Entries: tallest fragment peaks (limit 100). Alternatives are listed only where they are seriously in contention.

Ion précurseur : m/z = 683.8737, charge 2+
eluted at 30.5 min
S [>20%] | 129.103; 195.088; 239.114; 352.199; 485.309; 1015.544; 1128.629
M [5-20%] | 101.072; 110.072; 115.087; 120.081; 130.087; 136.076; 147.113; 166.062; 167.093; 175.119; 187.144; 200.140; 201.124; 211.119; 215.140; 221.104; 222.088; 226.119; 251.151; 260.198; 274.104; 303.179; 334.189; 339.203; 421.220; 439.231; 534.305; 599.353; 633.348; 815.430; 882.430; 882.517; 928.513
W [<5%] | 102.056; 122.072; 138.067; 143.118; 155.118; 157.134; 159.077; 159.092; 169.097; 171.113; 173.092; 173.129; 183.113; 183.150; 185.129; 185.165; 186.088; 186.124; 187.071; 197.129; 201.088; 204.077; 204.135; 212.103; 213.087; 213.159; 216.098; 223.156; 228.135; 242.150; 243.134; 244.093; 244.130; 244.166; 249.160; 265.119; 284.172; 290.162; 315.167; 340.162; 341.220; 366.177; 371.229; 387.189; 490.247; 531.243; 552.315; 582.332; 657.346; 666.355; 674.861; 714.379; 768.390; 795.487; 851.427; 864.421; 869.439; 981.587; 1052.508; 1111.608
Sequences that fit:
* THLSITDNPQLK, probability 0.99
Modified residues: none
Precursor error: +5.6 ppm
Backbone bonds with an ion: 11 of 11
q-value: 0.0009
Order not fixed by the main ion series: none
Labelled peaks:
101.072 → Q immonium
110.072 → H immonium
129.103 → y1-H2O
130.087 → y1-NH3
147.113 → y1
173.129 → LS-CO internal
183.113 → LS-H2O internal
187.144 → IT-CO internal
197.129 → IT-H2O internal
201.124 → LS internal
211.119 → a2
212.103 → NP internal
215.140 → IT internal
221.104 → b2-H2O
223.156 → HL-CO internal
226.119 → PQ internal
239.114 → b2
242.150 → QL internal
251.151 → HL internal
260.198 → y2
334.189 → b3-H2O
339.203 → PQL internal
340.162 → NPQ internal
352.199 → b3
371.229 → y3-NH3
421.220 → b4-H2O
439.231 → b4
485.309 → y4
490.247 → b9++
534.305 → b5-H2O
552.315 → b5
582.332 → y5-NH3
599.353 → y5
633.348 → y11++
674.861 → precursor-H2O++
714.379 → y6
768.390 → b7
815.430 → y7
864.421 → b8-H2O
882.430 → b8
928.513 → y8
1015.544 → y9
1111.608 → y10-NH3
1128.629 → y10

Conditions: Sample conditions: material: groundwater filter biomass (0.2 µm); setting: karstic carbonate rock aquifer groundwater; extract: phenol-chloroform protein extract, in-gel tryptic digest. Cleavage enzyme: trypsin. Tandem mass spectra were obtained on Q Exactive HF by means of HCD fragmentation.